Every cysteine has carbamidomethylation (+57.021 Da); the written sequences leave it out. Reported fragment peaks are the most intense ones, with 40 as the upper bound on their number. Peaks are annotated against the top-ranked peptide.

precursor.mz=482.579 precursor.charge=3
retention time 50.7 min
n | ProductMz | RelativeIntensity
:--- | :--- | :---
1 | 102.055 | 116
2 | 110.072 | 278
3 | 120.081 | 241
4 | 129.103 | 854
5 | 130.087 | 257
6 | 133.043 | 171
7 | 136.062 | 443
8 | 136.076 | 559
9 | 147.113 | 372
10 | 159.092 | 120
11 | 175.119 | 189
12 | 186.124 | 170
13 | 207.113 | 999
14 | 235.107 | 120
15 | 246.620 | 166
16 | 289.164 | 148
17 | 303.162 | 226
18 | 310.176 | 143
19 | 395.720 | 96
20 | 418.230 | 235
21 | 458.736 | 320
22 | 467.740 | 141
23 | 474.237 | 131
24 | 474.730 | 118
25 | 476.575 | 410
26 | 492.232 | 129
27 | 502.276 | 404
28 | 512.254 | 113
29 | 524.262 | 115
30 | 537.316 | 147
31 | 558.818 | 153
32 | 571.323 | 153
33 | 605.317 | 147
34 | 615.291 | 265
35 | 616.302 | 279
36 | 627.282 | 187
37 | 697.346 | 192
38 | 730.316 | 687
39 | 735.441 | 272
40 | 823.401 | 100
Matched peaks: 129.103 [y1-H2O+] | 136.076 [immonium Y] | 476.575 [parent-H2O+++] | 147.113 [y1+] | 458.736 [b8-H2O++] | 110.072 [immonium H] | 130.087 [y1-NH3+] | 303.162 [b5-H2O++] | 627.282 [y5+] | 246.620 [b4-H2O++] | 605.317 [b5-H2O+] | 310.176 [y2+] | 467.740 [b8++] | 492.232 [b4-H2O+] | 102.055 [a1+] | 512.254 [y4+] | 823.401 [y7+]
Peptide: ESHRLPVDMAYK 90%
Calculated mass: 1444.7133 Da | Bonds covered: 5 of 11 | Source protein: Desmoplakin (Dsp, E9Q557) | Neutral mass: 1444.715 Da

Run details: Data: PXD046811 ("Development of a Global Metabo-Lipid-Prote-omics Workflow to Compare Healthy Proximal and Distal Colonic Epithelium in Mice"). Origin (species): Mus musculus. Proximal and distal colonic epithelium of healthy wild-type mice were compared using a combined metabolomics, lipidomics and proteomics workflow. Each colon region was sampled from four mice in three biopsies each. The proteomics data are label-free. Sample details: genotype: wild type; health: healthy. The enzyme used for digestion was trypsin. Recorded with HCD fragmentation (instrument: Q Exactive HF-X).